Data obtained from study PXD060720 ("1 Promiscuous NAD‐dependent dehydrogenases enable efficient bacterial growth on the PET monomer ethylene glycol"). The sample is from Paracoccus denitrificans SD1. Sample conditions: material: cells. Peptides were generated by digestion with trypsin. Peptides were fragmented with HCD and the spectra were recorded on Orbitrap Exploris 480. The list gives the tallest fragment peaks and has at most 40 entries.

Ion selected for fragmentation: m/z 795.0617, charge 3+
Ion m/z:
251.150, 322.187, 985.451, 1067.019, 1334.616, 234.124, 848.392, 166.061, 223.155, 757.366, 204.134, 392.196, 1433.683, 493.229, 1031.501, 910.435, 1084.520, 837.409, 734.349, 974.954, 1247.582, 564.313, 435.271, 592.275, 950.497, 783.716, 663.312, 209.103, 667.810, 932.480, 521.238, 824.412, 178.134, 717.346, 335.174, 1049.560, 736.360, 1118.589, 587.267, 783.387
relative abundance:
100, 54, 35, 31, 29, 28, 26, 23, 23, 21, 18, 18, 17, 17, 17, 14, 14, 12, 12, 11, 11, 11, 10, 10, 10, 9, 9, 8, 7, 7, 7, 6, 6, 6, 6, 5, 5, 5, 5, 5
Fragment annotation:
y2 204.13
y3 335.17
y4 392.20
y5 521.24
y6 592.28
y7 663.31
y8 734.35
y9 848.39
y10 985.45
y10²⁺ 493.23
y11 1084.52
y12 1247.58
y13 1334.62
y13²⁺ 667.81
y14 1433.68
y14²⁺ 717.35
y16²⁺ 824.41
y18²⁺ 910.44
y19²⁺ 974.95
y20²⁺ 1031.50
y21²⁺ 1067.02
y22³⁺ 757.37
b2 251.15
b3 322.19
b4 435.27
b5 564.31
b7 736.36
b8 837.41
b9 950.50
b10 1049.56
b9-H2O 932.48
b11-H2O 1118.59
a2 223.16
internal HA 209.10
Proposed peptides:
1. LHALEGDTIVSYVHNAAAEGMGK (confidence 99%)
Elemental formula: C103H163N29O34S
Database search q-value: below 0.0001
Taxon: Paracoccus denitrificans